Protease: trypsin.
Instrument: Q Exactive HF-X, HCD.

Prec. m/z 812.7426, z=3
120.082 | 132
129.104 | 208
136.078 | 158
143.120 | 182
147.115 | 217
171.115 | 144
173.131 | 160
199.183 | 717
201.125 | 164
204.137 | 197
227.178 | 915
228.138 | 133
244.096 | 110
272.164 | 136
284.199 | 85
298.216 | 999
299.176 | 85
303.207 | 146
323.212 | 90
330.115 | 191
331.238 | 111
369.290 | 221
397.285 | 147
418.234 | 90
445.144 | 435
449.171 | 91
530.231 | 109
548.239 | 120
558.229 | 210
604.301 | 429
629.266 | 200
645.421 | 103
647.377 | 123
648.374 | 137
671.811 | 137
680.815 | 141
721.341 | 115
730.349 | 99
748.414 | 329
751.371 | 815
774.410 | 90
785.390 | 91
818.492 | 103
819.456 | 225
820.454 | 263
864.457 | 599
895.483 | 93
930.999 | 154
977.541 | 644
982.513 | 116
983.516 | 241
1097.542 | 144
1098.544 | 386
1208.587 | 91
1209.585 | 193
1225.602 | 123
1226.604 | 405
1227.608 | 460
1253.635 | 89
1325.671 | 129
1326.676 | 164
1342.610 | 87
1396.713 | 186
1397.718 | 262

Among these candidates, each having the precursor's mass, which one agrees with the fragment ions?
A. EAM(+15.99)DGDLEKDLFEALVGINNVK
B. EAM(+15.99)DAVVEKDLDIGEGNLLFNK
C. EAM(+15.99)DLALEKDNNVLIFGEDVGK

C, EAM(+15.99)DLALEKDNNVLIFGEDVGK. Counting the matched b and y ions gives 1 for A, 1 for B and 13 for C.

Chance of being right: 90%
Assignments: y7 at 751.371; y9 at 977.541; y8 at 864.457; b4-H2O at 445.144; y6 at 604.301; y1 at 147.115; b5-H2O at 558.229; y1-H2O at 129.104; b6-H2O at 629.266; y2 at 204.137; b3-H2O at 330.115; y17++ at 930.999; y3 at 303.207; b12++ at 680.815; b12-H2O++ at 671.811; Imm-F at 120.082; b13-H2O++ at 721.341; b13++ at 730.349; y16++ at 895.483; internal FGED at 449.171; y14++ at 774.410; y4 at 418.234; b12-H2O at 1342.610
Looks chimeric with: LLAVQDYATGMQALK [z=2] - b2 at 227.178; b3 at 298.216; y3 at 331.238; b4 at 397.285; y7 at 748.414; y9 at 982.513; y10 at 1097.542; y11 at 1225.602